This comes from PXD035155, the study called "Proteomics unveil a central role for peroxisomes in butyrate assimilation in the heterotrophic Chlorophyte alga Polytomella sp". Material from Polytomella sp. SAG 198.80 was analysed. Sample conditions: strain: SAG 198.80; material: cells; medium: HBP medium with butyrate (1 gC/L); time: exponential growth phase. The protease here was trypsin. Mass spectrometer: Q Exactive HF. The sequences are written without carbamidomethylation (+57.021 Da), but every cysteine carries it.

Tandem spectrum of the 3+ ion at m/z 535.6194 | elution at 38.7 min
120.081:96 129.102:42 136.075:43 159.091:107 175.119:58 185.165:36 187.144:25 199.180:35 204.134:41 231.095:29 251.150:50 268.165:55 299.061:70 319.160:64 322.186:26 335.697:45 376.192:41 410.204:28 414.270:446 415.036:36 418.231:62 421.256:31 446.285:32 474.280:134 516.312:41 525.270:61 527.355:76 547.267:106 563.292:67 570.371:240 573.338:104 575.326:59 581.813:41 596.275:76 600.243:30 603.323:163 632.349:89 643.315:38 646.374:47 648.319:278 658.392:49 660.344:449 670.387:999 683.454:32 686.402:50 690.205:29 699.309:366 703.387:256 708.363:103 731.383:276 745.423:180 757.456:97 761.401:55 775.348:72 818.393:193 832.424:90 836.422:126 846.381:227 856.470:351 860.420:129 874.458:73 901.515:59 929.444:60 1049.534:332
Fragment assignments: [(414.270, "y4"), (527.355, "y5 +I"), (658.392, "y6 +M"), (745.423, "y7 +S"), (874.458, "y8 +E"), (474.280, "b4"), (603.323, "b5 +E"), (660.344, "b6 +G"), (731.383, "b7 +A"), (860.420, "b8 +E"), (129.102, "y1-H2O"), (643.315, "b6-NH3"), (929.444, "b9-H2O"), (446.285, "a4"), (575.326, "a5"), (632.349, "a6"), (703.387, "a7"), (832.424, "a8"), (268.165, "int IPG"), (120.081, "F immonium")]
Candidate peptides:
1) RFGLEGAESMIPGIK: secure, 99%
Modified residues: none
Molecular formula: C71H117N19O21S
Calculated monoisotopic mass: 1603.8392 Da
Error: -1.8 ppm
Bonds covered: 8 of 14
Neutral mass: 1603.836 Da